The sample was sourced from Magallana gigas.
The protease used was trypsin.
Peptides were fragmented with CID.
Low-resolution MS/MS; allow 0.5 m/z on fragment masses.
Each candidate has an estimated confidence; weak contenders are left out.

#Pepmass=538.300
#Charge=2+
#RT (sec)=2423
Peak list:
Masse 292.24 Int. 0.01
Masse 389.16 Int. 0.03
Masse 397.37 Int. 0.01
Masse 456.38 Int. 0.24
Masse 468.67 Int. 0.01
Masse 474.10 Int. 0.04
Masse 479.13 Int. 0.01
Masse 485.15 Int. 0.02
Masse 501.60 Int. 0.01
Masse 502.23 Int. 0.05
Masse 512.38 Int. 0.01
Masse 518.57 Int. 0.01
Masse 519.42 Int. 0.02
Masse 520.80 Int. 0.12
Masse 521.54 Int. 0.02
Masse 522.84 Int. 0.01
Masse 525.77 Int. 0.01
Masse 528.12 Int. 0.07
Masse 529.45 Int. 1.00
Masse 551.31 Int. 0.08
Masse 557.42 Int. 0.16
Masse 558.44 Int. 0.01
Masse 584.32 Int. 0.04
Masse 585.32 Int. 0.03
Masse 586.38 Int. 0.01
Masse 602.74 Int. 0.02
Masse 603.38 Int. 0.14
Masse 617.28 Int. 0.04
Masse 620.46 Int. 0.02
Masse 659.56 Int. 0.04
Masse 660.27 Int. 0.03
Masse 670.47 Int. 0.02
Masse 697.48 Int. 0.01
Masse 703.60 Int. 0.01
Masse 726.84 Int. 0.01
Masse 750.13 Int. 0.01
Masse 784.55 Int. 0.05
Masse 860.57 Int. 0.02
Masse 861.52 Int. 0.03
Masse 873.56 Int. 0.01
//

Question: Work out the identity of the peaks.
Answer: b_3-NH3 (389.16), y_4 (456.38), b_4-NH3 (502.23), b_4 (519.42), parent-H2O++ (529.45), y_5 (557.42), y_5 M+1 (558.44), b_5-NH3 (603.38), y_6 (670.47), y_7 (784.55)

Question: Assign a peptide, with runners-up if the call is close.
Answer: QYNLTPLAR (near certain, 99%)

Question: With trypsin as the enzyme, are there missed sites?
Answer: The peptide contains none.